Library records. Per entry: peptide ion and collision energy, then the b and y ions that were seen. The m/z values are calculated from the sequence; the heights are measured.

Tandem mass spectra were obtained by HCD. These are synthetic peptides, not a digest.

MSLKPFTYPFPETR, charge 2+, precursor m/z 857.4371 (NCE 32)
<175.119, 20> y1
<219.080, 70> b2
<276.167, 70> y2
<332.164, 20> b3
<460.259, 20> b4
<502.262, 30> y4
<557.312, 20> b5
<627.811, 20> y10(2+)
<649.330, 10> y5
<691.859, 50> y11(2+)
<746.383, 140> y6
<909.446, 70> y7
<1010.494, 70> y8
<1157.563, 60> y9
<1254.615, 1000> y10
<1382.710, 20> y11

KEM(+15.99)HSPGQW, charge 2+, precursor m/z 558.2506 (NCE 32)
<205.097, 590> y1
<315.139, 450> b5(2+)
<333.156, 130> y2
<392.176, 250> b7(2+)
<405.180, 110> b3
<456.206, 830> b8(2+)
<487.230, 770> y4
<542.239, 340> b4
<574.262, 190> y5
<629.271, 1000> b5
<711.321, 110> y6
<783.345, 340> b7
<911.404, 540> b8

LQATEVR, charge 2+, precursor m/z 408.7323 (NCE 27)
<175.119, 40> y1
<242.150, 20> b2
<252.642, 10> y4(2+)
<274.187, 120> y2
<403.230, 40> y3
<504.278, 130> y4
<575.315, 1000> y5

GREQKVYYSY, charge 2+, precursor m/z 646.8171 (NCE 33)
<182.081, 450> y1
<214.130, 70> b2
<269.113, 870> y2
<300.167, 20> b5(2+)
<343.172, 120> b3
<349.701, 160> b6(2+)
<431.233, 380> b7(2+)
<432.177, 140> y3
<471.231, 250> b4
<512.764, 240> b8(2+)
<556.280, 210> b9(2+)
<595.240, 30> y4
<599.326, 640> b5
<698.394, 760> b6
<861.458, 1000> b7
<1024.521, 400> b8
<1079.504, 20> y8
<1111.553, 60> b9

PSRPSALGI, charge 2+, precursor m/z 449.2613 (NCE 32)
<132.102, 430> y1
<185.092, 30> b2
<189.123, 730> y2
<263.143, 30> b5(2+)
<298.661, 170> b6(2+)
<302.207, 40> y3
<355.203, 100> b7(2+)
<383.714, 80> b8(2+)
<525.278, 70> b5
<557.329, 20> y6
<596.315, 1000> b6
<709.399, 590> b7
<713.430, 30> y7
<766.421, 550> b8
<800.462, 160> y8

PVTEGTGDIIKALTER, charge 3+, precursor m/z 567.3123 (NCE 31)
<175.119, 40> y1
<197.128, 200> b2
<298.176, 40> b3
<359.216, 40> y6(2+)
<405.209, 30> y3
<415.758, 20> y7(2+)
<427.219, 20> b4
<472.300, 30> y8(2+)
<518.293, 50> y4
<558.325, 40> y10(2+)
<589.330, 150> y5
<608.848, 30> y11(2+)
<637.359, 240> y12(2+)
<701.880, 150> y13(2+)
<717.425, 140> y6
<752.404, 1000> y14(2+)
<757.336, 40> b8
<801.938, 160> y15(2+)
<830.509, 70> y7
<870.420, 30> b9
<943.594, 30> y8
<983.504, 20> b10
<1115.642, 30> y10
<1273.711, 20> y12

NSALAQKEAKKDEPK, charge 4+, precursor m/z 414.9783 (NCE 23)
<147.113, 10> y1
<202.082, 100> b2
<244.166, 220> y2
<272.492, 10> y7(3+)
<273.119, 20> b3
<308.669, 20> y5(2+)
<358.205, 20> y9(3+)
<373.208, 20> y3
<400.891, 20> y10(3+)
<408.235, 100> y7(2+)
<424.570, 280> y11(3+)
<457.241, 10> b5
<462.265, 590> y12(3+)
<471.916, 20> b13(3+)
<472.756, 30> y8(2+)
<485.944, 830> y13(3+)
<488.235, 20> y4
<504.267, 30> b14(3+)
<514.954, 1000> y14(3+)
<536.803, 40> y9(2+)
<600.833, 40> y10(2+)
<616.330, 20> y5
<636.351, 160> y11(2+)
<692.893, 80> y12(2+)
<728.412, 10> y13(2+)

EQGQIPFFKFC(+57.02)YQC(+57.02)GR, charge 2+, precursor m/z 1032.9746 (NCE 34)
<175.119, 30> y1
<232.140, 20> y2
<258.108, 90> b2
<315.130, 40> b3
<443.188, 120> b4
<520.230, 30> y4
<556.273, 30> b5
<559.747, 20> y8(2+)
<633.281, 40> y9(2+)
<683.293, 50> y5
<706.816, 20> y10(2+)
<755.342, 140> y11(2+)
<811.884, 20> y12(2+)
<843.324, 120> y6
<904.424, 10> y14(2+)
<990.392, 230> y7
<1118.487, 180> y8
<1265.555, 140> y9
<1412.624, 70> y10
<1509.677, 1000> y11
<1622.761, 60> y12
<1807.841, 20> y14

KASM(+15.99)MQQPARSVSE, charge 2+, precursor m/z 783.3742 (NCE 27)
<666.332, 1000> b12(2+)
<709.848, 500> b13(2+)
<745.384, 1000> y7
<821.364, 250> b7

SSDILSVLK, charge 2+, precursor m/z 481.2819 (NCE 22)
<147.113, 80> y1
<175.071, 520> b2
<260.197, 70> y2
<290.098, 330> b3
<359.265, 40> y3
<394.250, 30> y7(2+)
<403.182, 180> b4
<437.766, 70> y8(2+)
<446.297, 300> y4
<516.266, 80> b5
<559.381, 670> y5
<603.298, 10> b6
<672.465, 330> y6
<702.367, 10> b7
<787.492, 1000> y7
<815.451, 10> b8
<874.524, 110> y8

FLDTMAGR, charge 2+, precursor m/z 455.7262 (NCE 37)
<175.119, 300> y1
<232.140, 50> y2
<261.160, 100> b2
<268.136, 20> y5(2+)
<303.178, 140> y3
<434.218, 160> y4
<535.266, 750> y5
<650.293, 1000> y6
<763.377, 500> y7